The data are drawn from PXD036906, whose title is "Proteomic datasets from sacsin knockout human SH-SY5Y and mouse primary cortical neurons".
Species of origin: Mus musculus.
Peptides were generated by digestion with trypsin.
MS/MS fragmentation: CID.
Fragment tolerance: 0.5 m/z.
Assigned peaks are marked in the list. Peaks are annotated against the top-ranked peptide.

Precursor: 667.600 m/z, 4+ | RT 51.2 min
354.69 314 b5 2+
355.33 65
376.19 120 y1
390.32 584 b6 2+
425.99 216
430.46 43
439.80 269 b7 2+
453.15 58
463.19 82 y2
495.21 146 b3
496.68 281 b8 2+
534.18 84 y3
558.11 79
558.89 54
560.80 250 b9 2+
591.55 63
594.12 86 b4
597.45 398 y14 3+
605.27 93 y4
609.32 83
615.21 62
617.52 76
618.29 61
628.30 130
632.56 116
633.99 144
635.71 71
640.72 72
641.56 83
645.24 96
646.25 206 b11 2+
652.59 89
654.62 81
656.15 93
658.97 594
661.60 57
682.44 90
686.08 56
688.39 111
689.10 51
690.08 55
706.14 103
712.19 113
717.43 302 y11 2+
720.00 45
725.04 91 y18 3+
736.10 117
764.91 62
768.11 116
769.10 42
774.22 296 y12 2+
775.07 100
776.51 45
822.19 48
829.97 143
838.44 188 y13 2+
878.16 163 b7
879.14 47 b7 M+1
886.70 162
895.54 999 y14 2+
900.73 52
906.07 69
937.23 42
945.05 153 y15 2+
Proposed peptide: [TMT6plex]-GAHVNAVNQNGC[Carbamidomethyl]TPLHYAASK[TMT6plex]
Match confidence: 99%
Modifications: a TMT 6/10/11-plex tag on the N-terminus, carbamidomethylation on C12 and a TMT 6/10/11-plex tag on K21; Monoisotopic mass: 2666.3753 Da; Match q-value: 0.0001; Source protein: 26S proteasome non-ATPase regulatory subunit 10 (Psmd10, Q9Z2X2); Protein positions: 96-116; Taxon: Mus musculus; Measured neutral mass: 2666.371 Da